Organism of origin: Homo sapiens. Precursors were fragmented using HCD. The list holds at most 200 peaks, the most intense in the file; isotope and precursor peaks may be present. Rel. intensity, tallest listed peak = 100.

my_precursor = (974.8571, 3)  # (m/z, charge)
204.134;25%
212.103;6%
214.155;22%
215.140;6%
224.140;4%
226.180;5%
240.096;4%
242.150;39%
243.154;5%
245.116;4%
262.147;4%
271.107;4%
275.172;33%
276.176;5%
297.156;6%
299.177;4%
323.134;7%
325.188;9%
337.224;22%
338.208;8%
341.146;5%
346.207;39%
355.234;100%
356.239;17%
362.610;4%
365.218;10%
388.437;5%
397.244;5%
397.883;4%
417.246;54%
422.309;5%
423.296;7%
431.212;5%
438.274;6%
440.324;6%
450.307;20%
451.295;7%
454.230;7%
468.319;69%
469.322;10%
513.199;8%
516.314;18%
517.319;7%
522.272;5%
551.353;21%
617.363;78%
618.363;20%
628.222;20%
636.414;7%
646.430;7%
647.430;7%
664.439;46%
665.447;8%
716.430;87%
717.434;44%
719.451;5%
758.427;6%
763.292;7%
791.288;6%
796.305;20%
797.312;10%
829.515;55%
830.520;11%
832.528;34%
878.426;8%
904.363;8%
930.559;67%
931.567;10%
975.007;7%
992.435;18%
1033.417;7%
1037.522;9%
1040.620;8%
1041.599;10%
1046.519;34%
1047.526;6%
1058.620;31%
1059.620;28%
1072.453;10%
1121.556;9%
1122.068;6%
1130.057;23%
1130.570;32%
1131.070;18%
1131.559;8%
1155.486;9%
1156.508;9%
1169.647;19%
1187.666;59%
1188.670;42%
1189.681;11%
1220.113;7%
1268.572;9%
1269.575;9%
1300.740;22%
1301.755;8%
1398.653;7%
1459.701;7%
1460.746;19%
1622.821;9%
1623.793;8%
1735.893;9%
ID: QILIPVPAPAGGDDDYIEQTLVTVAAAGK
How sure: 99%
Modifications: none | Elemental formula: C131H212N32O43 | Error: +3.7 ppm | Explained intensity: 73% | Bonds covered: 17 of 28 | Neutral mass: 2921.549 Da
Matched peaks:
y2	204.13
a2	214.16
int. TL	215.14
b2-H2O	224.14
b2	242.15
b2 isotope	243.15
y3	275.17
y3 isotope	276.18
int. APAG	297.16
b3-H2O	337.22
b3-NH3	338.21
y4	346.21
b3	355.23
b3 isotope	356.24
int. PVPA	365.22
y5	417.25
int. LIPV	423.30
a4	440.32
b4-H2O	450.31
b4-NH3	451.30
b4	468.32
b4 isotope	469.32
y6	516.31
y6 isotope	517.32
y7	617.36
y7 isotope	618.36
b6-H2O	646.43
b6	664.44
b6 isotope	665.45
y8	716.43
y8 isotope	717.43
y9	829.52
y9 isotope	830.52
b8	832.53
y10	930.56
y10 isotope	931.57
b11-NH3	1040.62
y11-NH3	1041.60
y11	1058.62
y11 isotope	1059.62
y23-NH3++	1121.56
y23-NH3++ isotope	1122.07
y23++	1130.06
y12-H2O	1169.65
y12	1187.67
y12 isotope	1188.67
y12 2nd isotope	1189.68
y13	1300.74
b16	1622.82
b17	1735.89